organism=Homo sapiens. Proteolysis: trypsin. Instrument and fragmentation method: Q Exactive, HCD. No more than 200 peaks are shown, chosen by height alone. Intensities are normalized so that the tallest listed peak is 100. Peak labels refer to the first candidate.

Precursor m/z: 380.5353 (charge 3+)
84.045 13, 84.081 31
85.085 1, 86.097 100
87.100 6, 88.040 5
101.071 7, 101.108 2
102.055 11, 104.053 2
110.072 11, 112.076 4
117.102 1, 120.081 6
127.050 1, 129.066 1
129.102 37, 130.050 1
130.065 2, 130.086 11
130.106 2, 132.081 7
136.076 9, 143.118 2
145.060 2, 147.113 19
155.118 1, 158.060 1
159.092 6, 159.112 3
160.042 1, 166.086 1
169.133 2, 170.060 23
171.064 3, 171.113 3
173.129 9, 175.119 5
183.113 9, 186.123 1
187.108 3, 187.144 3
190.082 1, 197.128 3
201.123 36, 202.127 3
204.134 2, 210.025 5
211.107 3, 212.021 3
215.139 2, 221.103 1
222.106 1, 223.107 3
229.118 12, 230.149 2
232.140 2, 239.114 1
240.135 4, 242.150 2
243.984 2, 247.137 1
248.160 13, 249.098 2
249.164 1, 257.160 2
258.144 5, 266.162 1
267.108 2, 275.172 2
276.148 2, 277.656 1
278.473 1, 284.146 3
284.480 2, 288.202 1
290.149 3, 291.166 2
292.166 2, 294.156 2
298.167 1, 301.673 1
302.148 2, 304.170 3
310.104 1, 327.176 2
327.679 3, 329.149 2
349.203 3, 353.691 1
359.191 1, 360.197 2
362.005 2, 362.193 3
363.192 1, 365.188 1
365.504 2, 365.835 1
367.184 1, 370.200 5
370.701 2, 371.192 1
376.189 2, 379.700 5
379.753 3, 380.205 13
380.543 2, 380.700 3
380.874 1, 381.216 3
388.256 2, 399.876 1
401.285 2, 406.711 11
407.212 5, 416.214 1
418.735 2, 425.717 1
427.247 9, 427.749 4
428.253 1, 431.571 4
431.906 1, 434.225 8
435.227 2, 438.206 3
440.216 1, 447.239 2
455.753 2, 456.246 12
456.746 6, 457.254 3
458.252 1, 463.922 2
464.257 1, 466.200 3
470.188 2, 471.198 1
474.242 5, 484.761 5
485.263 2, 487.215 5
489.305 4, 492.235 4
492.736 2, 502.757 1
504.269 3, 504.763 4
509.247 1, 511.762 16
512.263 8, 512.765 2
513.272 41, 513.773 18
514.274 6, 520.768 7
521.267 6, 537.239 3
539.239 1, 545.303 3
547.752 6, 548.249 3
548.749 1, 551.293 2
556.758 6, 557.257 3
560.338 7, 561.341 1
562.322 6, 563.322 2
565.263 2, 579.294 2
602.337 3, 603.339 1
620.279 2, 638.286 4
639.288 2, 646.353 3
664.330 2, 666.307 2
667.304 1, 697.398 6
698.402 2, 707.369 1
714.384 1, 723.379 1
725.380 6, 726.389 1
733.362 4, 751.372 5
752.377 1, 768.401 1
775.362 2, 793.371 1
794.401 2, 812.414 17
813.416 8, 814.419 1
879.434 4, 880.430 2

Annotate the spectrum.
y1-H2O+: 129.10
a2+: 201.12
Imm-K-NH3: 84.08
y1+: 147.11
y7+: 812.41
y9-H2O++: 511.76
Imm-E-H2O: 84.05
y2+: 248.16
b2+: 229.12
y8++: 456.25
y7++: 406.71
Imm-E: 102.06
y1-NH3+: 130.09
Imm-Y: 136.08
y9-H2O++ 13C: 512.26
y4+: 434.23
y7+ 13C: 813.42
y9++: 520.77
y5+: 562.32
y6+: 725.38
y9++ 13C: 521.27
y8++ 13C: 456.75
y7++ 13C: 407.21
b2-H2O+: 211.11
b8-NH3++: 438.21
a2+ 13C: 202.13
y7-H2O+: 794.40
y9-H2O++ 13C2: 512.77
Imm-K: 101.11
y4+ 13C: 435.23
y5+ 13C: 563.32
y8-H2O++: 447.24
y2-H2O+: 230.15
y6+ 13C: 726.39
y6-H2O+: 707.37
y2+ 13C: 249.16
b6++: 353.69
Imm-K-NH3 13C: 85.09
y4-H2O+: 416.21
y3-H2O+: 359.19
y7+ 13C2: 814.42

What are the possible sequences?
VQ(+0.98)VSYKGETK, near certain, 99%

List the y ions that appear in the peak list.
y1, y2, y4, y5, y6, y7, y8 and y9.

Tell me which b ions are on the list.
b2 and b6.

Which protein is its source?
Heat shock 70 kDa protein 1A (HSPA1A, P0DMV8), residues 103 to 112.